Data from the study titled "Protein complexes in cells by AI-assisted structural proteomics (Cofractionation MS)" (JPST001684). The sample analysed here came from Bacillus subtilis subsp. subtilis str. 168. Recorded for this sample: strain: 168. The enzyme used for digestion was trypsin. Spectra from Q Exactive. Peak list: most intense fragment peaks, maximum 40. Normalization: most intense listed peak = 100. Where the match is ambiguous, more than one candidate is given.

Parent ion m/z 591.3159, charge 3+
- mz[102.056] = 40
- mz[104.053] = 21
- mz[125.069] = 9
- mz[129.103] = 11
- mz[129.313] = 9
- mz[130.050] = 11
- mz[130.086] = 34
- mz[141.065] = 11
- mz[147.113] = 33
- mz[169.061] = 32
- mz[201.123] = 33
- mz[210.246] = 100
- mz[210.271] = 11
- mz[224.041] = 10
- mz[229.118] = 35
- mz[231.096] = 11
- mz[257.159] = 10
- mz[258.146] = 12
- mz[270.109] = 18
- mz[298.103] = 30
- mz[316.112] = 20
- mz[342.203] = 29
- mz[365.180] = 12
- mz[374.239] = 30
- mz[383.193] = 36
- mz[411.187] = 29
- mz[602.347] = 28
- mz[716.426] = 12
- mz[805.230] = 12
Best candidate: EGEIIDLGTELDIVQK
Posterior probability: 90%
Close rivals: n/a
Explained intensity: 60%; Backbone bonds with an ion: 4 of 15; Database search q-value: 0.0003; Precursor neutral mass: 1770.926 Da; Stretches of unproven order: E1-E3, I4-L11, D12-I13, V14-Q15
Explained peaks: 102.056 is a1, 229.118 is ID internal, 130.086 is y1-NH3, 201.123 is ID-CO internal, 147.113 is y1, 169.061 is b2-H2O, 298.103 is b3-H2O, 374.239 is y3, 411.187 is b4-H2O, 342.203 is IID internal, 602.347 is y5, 316.112 is b3, 258.146 is y2-NH3, 129.103 is y1-H2O, 231.096 is TE internal, 257.159 is y2-H2O